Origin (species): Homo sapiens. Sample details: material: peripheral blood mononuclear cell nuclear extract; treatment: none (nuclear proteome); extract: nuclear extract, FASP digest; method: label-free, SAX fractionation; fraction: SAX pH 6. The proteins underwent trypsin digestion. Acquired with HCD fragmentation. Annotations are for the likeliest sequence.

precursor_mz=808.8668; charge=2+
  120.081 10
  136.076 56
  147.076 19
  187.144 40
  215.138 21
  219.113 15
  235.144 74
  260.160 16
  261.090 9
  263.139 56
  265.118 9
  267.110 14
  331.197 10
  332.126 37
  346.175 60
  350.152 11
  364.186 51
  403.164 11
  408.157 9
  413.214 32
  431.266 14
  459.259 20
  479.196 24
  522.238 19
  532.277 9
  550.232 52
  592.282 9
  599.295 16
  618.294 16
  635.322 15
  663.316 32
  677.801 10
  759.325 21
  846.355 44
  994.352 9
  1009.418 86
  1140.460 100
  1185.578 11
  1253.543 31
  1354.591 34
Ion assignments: 413.214 [y3 +HEK]; 599.295 [y4 +W]; 759.325 [y5 +C(cam)]; 846.355 [y6 +S]; 1009.418 [y7 +Y]; 1140.460 [y8 +M]; 1253.543 [y9 +I]; 1354.591 [y10 +T]; 677.801 [y10++]; 263.139 [b2 +VY]; 364.186 [b3 +T]; 346.175 [b3-H2O]; 459.259 [b4-H2O]; 235.144 [a2]; 187.144 [int. TI-CO]; 215.138 [int. TI]; 265.118 [int. YT]; 267.110 [int. HE]; 136.076 [immonium Y]
Possible sequences:
  VYTIMYSC(cam)WHEK (near certain)
Modified residues: carbamidomethylation on C8; Precursor mass error: +1.7 ppm; Bonds covered: 8 of 11; Source protein: Tyrosine-protein kinase BTK (BTK, Q06187); Measured neutral mass: 1615.719 Da; Residues the ladder does not order: V1-Y2, H10-K12